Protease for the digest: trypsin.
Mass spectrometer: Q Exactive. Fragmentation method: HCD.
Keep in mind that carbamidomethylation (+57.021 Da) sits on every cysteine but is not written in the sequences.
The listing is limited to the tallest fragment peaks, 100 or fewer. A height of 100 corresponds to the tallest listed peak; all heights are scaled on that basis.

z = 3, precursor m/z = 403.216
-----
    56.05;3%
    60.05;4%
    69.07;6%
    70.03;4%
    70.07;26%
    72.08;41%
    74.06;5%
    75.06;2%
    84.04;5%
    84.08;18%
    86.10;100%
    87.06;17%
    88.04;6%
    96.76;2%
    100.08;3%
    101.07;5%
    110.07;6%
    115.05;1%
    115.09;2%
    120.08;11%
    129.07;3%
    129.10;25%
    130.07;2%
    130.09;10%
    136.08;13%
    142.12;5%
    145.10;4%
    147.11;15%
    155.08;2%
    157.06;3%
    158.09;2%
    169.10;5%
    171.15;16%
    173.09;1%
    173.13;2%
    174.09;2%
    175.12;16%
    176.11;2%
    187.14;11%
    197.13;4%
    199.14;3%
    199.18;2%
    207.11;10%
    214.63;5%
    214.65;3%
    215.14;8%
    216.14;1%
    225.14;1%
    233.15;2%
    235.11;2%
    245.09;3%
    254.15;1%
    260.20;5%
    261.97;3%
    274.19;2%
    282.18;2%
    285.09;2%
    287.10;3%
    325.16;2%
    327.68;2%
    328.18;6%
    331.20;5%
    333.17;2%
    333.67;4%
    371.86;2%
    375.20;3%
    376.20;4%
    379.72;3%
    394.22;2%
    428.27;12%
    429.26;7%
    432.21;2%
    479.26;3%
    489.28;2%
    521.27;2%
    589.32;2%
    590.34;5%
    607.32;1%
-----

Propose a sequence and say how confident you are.
  NSFTSKDPAIK (95%)

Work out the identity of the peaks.
86.10: L/I immonium
70.07: P immonium
129.10: y(1)-H2O
84.08: K-NH3 immonium
87.06: a(1)
147.11: y(1)
120.08: F immonium
130.09: y(1)-NH3
88.04: D immonium
260.20: y(2)
74.06: y(1)^2
60.05: S immonium
214.65: y(4)^2
379.72: y(7)^2
174.09: a(2)
333.17: b(6)^2
432.21: int. TSKD
282.18: int. PAI

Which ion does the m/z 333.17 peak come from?
For m/z 333.17, the assignment is b(6)^2: the first 6 residues (NSFTSK), charge 2+.

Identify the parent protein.
Importin N-terminal domain-containing protein (TRIADDRAFT_54185, B3RRC4, Trichoplax adhaerens), residues 56 to 66.